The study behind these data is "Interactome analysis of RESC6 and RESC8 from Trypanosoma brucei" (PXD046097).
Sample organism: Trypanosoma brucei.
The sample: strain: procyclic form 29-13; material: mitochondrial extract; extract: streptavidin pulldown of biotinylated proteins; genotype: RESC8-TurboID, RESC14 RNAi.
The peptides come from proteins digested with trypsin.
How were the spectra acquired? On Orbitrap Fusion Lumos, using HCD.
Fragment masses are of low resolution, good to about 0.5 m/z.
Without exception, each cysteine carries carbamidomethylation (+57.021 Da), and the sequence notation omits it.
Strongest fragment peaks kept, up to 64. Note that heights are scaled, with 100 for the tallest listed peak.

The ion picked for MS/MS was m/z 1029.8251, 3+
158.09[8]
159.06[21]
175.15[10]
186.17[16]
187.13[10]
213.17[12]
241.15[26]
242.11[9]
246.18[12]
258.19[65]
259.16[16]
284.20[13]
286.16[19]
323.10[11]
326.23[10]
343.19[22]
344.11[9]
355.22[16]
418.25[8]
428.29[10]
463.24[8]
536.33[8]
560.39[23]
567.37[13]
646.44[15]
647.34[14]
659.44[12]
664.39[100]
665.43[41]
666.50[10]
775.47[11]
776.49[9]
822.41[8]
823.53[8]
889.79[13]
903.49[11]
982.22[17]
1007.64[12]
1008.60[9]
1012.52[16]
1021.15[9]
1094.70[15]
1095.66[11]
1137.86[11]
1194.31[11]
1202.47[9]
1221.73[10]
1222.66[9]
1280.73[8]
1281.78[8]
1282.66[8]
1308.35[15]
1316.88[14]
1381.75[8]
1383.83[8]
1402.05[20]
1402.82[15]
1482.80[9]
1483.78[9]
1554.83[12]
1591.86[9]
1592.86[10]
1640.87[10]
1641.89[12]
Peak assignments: 664.39 -> y6, 258.19 -> a2, 665.43 -> y6 iso1, 343.19 -> b3, 159.06 -> imm W, 286.16 -> b2, 355.22 -> y3, 646.44 -> y6-H2O, 1316.88 -> y24²⁺, 284.20 -> y2, 567.37 -> y5, 1137.86 -> y21²⁺, 903.49 -> y8-NH3, 775.47 -> y7-NH3, 1221.73 -> y11, 428.29 -> a4, 1591.86 -> y14, 1202.47 -> y22²⁺, 1222.66 -> y11 iso1
Potential peptides:
1. WVGLNDESNSGSHINQQSTLQQPPDAHK: very likely
Calculated mass: 3086.4442 Da; Precursor error: +3.0 ppm; Backbone bonds with an ion: 11 of 27; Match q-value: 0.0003; Residues the ladder does not order: W1-V2, N5-D6, S8-I14, N15-Q17, S18-Q22, P24-D25, H27-K28